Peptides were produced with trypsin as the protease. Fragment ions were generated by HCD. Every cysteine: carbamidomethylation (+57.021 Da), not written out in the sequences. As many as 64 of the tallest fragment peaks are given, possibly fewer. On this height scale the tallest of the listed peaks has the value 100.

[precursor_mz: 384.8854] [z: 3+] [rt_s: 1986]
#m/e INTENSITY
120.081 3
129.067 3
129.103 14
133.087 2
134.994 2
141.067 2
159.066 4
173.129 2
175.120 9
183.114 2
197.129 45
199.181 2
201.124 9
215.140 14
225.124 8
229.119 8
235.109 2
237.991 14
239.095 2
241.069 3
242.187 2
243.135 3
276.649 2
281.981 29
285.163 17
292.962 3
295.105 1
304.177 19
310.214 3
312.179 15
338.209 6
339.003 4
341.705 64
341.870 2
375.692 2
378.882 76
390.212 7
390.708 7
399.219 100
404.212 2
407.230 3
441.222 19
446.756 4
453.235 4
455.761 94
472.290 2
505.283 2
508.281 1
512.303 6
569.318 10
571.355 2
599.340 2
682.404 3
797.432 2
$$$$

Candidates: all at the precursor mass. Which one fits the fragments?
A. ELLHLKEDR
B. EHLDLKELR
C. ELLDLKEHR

ELLDLKEHR, candidate C. Matched b and y ions per candidate: 6 for A, 2 for B and 12 for C.

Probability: 99%
Matched peaks: 175.120 y1, 201.124 LD-CO internal, 215.140 a2, 225.124 b2-H2O, 229.119 LD internal, 242.187 LK internal, 243.135 b2, 276.649 y4-NH3++, 285.163 y4++, 304.177 y7+++, 312.179 y2, 338.209 b3-H2O, 341.705 y5++, 341.870 y8+++, 378.882 prec-H2O+++, 390.212 y6-H2O++, 390.708 y6-NH3++, 399.219 y6++, 441.222 y3, 446.756 y7-H2O++, 453.235 b4-H2O, 455.761 y7++, 512.303 y8++, 569.318 y4, 682.404 y5, 797.432 y6